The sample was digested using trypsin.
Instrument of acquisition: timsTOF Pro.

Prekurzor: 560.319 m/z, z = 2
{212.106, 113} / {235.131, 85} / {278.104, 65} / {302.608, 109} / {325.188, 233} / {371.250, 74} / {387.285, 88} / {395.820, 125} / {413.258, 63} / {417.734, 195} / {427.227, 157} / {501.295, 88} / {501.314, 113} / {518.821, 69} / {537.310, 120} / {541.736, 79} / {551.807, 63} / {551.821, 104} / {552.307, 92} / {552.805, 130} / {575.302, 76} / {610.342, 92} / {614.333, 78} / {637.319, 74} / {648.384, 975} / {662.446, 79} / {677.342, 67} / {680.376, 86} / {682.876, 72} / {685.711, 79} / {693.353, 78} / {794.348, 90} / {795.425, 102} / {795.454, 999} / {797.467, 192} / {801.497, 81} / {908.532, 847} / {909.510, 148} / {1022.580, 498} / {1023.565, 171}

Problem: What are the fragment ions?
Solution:
m/z 795.454: y6
m/z 648.384: y5
m/z 908.532: y7
m/z 1022.580: y8
m/z 325.188: b3
m/z 212.106: b2
m/z 501.314: y4
m/z 551.807: precursor-NH3 2+

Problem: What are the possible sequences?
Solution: PNLFFNVLR
P(correct): 99%
Not ruled out: none

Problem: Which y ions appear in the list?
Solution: y4, y5, y6, y7 and y8.